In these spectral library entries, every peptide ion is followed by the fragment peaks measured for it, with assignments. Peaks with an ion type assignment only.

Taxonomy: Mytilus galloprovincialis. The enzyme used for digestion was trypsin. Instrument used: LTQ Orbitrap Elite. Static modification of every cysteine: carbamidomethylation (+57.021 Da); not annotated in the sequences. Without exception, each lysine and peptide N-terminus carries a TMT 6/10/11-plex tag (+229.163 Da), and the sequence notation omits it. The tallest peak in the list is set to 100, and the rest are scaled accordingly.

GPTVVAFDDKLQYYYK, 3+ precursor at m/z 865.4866
120.081	17	imm F
136.076	17	imm Y
230.170	100	tag ion
259.196	9	a_1
287.192	14	b_1
298.177	6	internal-PTV
376.276	20	y_1
485.292	16	b_3
539.338	26	y_2
556.367	31	a_4
584.362	28	b_4
655.433	8	a_5
683.427	36	b_5
702.401	34	y_3
754.466	19	b_6
901.530	8	b_7
993.518	23	y_5
1106.600	22	y_6
1131.589	30	b_9
Assignment confidence: firm, 99%

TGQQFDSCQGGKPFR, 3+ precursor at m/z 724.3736
120.081	23	imm F
175.120	23	y_1
230.171	100	tag ion
331.219	10	b_1
388.241	15	b_2
402.216	20	y_3-NH3
419.241	26	y_3
488.304	18	a_3
516.302	28	b_3
644.356	37	b_4
890.542	32	y_6
906.452	76	b_6
1265.662	23	y_9
1527.743	29	y_11
Assignment confidence: firm, 99%

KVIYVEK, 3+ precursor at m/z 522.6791
136.076	11	imm Y
230.170	100	tag ion
376.275	38	y_1
400.290	5	b_3++
505.318	38	y_2
587.427	22	b_1
604.386	31	y_3
767.448	57	y_4
799.578	11	b_3
880.532	14	y_5
979.598	14	y_6
Assignment confidence: firm, 99%